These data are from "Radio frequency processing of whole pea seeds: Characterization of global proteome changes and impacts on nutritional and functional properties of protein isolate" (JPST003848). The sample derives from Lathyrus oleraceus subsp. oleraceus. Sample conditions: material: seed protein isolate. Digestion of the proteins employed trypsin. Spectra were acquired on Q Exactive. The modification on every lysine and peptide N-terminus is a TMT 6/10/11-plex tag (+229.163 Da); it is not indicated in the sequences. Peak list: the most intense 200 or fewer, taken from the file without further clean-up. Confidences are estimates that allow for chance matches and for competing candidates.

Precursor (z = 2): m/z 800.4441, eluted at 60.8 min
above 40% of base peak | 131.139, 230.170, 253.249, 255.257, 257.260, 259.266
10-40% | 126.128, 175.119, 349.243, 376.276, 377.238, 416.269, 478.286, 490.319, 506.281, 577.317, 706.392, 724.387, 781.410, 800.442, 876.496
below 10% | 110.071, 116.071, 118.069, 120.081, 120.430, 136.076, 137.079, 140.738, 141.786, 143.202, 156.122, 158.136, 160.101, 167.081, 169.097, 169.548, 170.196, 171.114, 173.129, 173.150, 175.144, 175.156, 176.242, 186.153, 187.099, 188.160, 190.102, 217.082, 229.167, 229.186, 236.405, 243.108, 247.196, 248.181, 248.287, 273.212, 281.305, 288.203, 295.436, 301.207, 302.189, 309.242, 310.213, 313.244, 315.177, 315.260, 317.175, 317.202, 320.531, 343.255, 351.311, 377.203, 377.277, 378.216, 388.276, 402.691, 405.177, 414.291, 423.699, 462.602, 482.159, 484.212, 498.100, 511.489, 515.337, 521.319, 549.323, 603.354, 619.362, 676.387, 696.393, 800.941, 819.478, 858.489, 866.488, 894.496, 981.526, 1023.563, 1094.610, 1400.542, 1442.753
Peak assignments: 376.28 (y1), 490.32 (y2), 619.36 (y3), 706.39 (y4), 819.48 (y5), 876.50 (y6), 1023.56 (y7), 1094.61 (y8), 377.24 (b1), 506.28 (b2), 577.32 (b3), 724.39 (b4), 781.41 (b5), 894.50 (b6), 981.53 (b7), 858.49 (y6-H2O), 349.24 (a1), 478.29 (a2), 549.32 (a3), 696.39 (a4), 800.44 (p++), 405.18 (internal-EAFG), 120.08 (imm(F)), 230.17 (whole tag), 126.13 (tag reporter), 131.14 (tag reporter), 377.28 (y1 isotope), 800.94 (p++ isotope)
Leading candidate: FEAFGLSENK
Conf.: confident, 99%
PTMs: only the fixed ones; Precursor mass error: +1.7 ppm; Bonds covered: 9 of 9; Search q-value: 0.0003; Order not fixed by the main ion series: none